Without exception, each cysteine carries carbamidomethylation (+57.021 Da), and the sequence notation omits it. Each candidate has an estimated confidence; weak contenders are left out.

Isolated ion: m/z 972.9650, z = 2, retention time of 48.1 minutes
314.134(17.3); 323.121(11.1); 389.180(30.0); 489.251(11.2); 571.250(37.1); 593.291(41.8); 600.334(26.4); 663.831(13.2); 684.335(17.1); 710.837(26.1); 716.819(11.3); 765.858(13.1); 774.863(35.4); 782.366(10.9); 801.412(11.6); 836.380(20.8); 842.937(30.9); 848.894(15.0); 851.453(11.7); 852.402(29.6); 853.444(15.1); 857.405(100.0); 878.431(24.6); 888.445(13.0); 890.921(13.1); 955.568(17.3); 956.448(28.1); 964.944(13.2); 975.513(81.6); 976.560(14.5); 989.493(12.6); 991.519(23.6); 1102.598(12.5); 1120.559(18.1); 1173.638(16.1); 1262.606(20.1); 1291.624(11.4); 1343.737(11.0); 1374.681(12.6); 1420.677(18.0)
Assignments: [(600.334, "y5"), (801.412, "y8"), (888.445, "y9"), (989.493, "y10"), (1374.681, "y14"), (314.134, "b3"), (571.250, "b5"), (684.335, "b6"), (956.448, "b9"), (878.431, "y18-H2O++")]
Call: [+42.0106]-EAAWAISNATSGGSPDQIK
Match confidence: 40%
Runners-up: none
Neutral mass: 1943.915 Da

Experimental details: Taxon: Arabidopsis thaliana. Sample details: extract: IgG bead affinity purification, in-gel tryptic digest. Protease for the digest: trypsin. Spectra from maXis.